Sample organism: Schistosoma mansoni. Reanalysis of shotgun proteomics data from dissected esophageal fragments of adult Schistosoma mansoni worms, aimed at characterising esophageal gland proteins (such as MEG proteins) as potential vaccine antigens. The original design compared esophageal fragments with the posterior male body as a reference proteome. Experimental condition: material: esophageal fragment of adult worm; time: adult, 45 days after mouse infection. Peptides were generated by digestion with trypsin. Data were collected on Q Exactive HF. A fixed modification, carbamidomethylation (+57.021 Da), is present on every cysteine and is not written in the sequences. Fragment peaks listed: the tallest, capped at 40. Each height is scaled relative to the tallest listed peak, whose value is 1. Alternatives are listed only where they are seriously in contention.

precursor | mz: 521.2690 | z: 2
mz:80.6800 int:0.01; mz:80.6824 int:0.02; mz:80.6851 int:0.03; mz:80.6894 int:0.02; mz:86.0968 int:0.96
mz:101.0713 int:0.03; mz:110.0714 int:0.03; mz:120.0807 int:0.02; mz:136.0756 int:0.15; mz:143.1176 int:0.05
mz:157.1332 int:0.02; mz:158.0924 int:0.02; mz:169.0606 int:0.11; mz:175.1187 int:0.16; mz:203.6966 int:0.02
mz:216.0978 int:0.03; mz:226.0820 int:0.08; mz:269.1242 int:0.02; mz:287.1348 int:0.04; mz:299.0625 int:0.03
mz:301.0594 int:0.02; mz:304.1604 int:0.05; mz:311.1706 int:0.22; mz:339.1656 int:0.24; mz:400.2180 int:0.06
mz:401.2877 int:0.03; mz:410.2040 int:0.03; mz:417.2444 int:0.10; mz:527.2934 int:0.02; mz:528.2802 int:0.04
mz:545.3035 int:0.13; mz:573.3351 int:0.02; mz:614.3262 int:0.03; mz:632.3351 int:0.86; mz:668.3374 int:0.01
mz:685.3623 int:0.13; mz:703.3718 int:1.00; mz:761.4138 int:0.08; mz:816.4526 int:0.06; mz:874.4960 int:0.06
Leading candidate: AN[Ammonia-loss]GLASQLER [0.75]
Ions assigned: Imm-L/I at 86.0968, Imm-Q at 101.0713, y1-NH3 at 158.0924, b2 at 169.0606, y1 at 175.1187, int(SQ) at 216.0978, b3 at 226.0820, y2-NH3 at 287.1348, y2 at 304.1604, a4 at 311.1706, b4 at 339.1656, y3-NH3 at 400.2180, b5 at 410.2040, y3 at 417.2444, y4-H2O at 527.2934, y4-NH3 at 528.2802, y4 at 545.3035, y5-H2O at 614.3262, y5 at 632.3351, y6-H2O at 685.3623, y6 at 703.3718, y7 at 816.4526